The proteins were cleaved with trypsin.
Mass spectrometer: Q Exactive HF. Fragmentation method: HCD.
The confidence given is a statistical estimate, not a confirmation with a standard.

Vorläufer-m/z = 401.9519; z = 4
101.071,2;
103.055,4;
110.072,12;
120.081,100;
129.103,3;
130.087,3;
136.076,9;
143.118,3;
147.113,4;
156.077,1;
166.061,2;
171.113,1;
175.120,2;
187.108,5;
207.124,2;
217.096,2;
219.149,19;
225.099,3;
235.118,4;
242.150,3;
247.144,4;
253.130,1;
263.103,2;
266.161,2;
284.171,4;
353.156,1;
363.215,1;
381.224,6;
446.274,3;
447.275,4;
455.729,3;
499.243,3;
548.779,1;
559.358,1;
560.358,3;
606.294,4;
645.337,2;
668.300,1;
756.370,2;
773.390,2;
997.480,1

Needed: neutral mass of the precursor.
Using (m/z − 1.00728) × 4, the mass is 1603.778 Da.

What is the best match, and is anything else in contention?
FVFDVSHQTYPHK
Confidence in the match: very strong, 99%

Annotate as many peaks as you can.
120.081 imm(F); 219.149 a2; 110.072 imm(H); 136.076 imm(Y); 381.224 y3; 187.108 internal-VS; 147.113 y1; 284.171 y2; 235.118 internal-PH; 606.294 y10²⁺; 247.144 b2; 129.103 y1-H2O; 225.099 internal-SH; 130.087 y1-NH3; 455.729 y7²⁺; 499.243 y8²⁺; 263.103 internal-FD; 266.161 y2-H2O; 101.071 imm(Q); 207.124 internal-PH-CO; 756.370 y6-NH3; 773.390 y6; 645.337 y5; 548.779 y9²⁺; 363.215 y3-H2O; 997.480 y8; 353.156 internal-SHQ

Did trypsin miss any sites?
Missed sites: 0.

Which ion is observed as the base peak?
Peak m/z 120.081 -> imm(F): the immonium ion of phenylalanine.

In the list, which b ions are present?
b2.

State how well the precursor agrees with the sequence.
theoretical_mz=401.9519; error=+0.1 ppm.